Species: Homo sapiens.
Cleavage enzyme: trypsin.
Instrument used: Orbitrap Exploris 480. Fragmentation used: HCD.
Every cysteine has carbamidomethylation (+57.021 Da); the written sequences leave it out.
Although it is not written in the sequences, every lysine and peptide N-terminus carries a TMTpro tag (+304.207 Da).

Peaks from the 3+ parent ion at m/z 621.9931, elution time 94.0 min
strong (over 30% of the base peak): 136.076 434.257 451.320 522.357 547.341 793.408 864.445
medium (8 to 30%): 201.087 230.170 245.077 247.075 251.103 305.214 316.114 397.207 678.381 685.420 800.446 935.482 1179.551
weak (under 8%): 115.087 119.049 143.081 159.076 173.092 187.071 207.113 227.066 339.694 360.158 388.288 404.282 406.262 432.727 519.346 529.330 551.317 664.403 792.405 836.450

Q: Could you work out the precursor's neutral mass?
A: In daltons, 1862.957, from (m/z − 1.00728) × 3.

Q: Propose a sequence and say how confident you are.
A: EIMDAAEDYAK
Est. probability: 0.99

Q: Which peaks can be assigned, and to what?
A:
- internal AA-CO, 115.087
- imm Y, 136.076
- internal AA, 143.081
- internal DA-CO, 159.076
- internal AE-CO, 173.092
- internal DA, 187.071
- internal AE, 201.087
- internal ED-H2O, 227.066
- internal ED, 245.077
- internal MD, 247.075
- whole tag, 305.214
- internal AED, 316.114
- internal IMD, 360.158
- a1, 406.262
- b1, 434.257
- y1, 451.320
- a2, 519.346
- y2, 522.357
- b2-H2O, 529.330
- b2, 547.341
- b3, 678.381
- y3, 685.420
- b4, 793.408
- y4, 800.446
- a5, 836.450
- b5, 864.445
- b6, 935.482
- b8, 1179.551

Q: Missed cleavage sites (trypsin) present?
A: There are none.

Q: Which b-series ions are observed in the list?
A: b1, b2, b3, b4, b5, b6 and b8.

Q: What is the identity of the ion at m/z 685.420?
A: m/z 685.420 is y3: the last 3 residues (YAK), charge 1+.